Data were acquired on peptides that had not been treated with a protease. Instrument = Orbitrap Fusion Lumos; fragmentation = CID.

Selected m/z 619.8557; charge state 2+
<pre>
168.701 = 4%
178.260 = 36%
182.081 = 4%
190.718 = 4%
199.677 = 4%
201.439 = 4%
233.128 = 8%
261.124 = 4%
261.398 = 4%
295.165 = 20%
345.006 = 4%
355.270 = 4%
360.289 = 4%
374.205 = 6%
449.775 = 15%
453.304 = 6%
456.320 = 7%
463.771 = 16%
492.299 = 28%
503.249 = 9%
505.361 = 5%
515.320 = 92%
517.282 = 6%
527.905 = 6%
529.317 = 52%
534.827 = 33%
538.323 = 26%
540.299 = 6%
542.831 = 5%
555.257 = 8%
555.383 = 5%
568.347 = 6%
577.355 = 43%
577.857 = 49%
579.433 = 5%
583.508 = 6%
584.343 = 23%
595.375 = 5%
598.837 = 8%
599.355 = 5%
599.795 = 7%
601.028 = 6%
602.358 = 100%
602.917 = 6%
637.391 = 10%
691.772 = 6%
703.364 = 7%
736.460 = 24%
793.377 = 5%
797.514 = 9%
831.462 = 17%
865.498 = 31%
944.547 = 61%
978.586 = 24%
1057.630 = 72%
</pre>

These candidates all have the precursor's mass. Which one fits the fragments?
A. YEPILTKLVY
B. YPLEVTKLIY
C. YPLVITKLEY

B
The matched b and y ions number 6 for A, 15 for B and 8 for C.

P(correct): 99%
Annotated peaks: y1 (182.081) | y2 (295.165) | y5 (637.391) | y6 (736.460) | y7 (865.498) | y8 (978.586) | y9^2 (538.323) | b2 (261.124) | b3 (374.205) | b4 (503.249) | b6 (703.364) | b7 (831.462) | b8 (944.547) | b9 (1057.630) | b9^2 (529.317) | b8-H2O^2 (463.771) | a2 (233.128) | internal KLI (355.270) | internal TKLI (456.320) | internal PLEVT (540.299)